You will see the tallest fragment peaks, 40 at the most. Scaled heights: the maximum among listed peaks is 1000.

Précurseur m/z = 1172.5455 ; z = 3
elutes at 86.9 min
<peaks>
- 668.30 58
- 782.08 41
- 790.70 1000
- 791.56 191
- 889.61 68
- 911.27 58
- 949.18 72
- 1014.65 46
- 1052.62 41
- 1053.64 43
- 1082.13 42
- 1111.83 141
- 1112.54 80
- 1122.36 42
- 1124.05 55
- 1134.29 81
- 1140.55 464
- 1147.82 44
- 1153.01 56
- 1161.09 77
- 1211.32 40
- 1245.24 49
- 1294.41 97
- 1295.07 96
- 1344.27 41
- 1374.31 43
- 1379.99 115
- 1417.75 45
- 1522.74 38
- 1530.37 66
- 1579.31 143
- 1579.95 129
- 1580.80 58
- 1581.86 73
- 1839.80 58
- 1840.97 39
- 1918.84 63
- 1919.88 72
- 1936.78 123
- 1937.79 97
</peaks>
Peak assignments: 1052.62 -> y9+ | 1579.95 -> y14+ | 790.70 -> y14++ | 1111.83 -> y20++ | 1082.13 -> y30+++ | 1936.78 -> b19+ | 1153.01 -> y21-H2O++ | 1245.24 -> y23-H3PO4++ | 1295.07 -> y24-H3PO4++ | 911.27 -> b10-H2O+ | 1918.84 -> b19-H2O+ | 1522.74 -> b29-H2O++ | 1294.41 -> b13+ or y23++ | 1580.80 -> y14+ M+1 | 1919.88 -> b19-H2O+ M+1 | 1937.79 -> b19+ M+1
Best candidate: SANSPQSSAVS(+79.97)PTPDITSEPPGYIYSSNFHAVK (30%) / SANSPQSSAVSPT(+79.97)PDITSEPPGYIYSSNFHAVK (20%) / SANS(+79.97)PQSSAVSPTPDITSEPPGYIYSSNFHAVK (5%)
These differ only in where the modification sits.
Precursor neutral mass: 3514.615 Da

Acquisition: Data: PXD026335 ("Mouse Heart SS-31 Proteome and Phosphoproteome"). Source organism: Mus musculus. Experimental condition: material: heart; extract: phosphopeptide enrichment (Fe-IMAC); method: LTQ Orbitrap Velos, CID ion trap MS/MS. Digestion protease: trypsin. Note that fragmentation was by CID. Fragment tolerance: 0.5 m/z.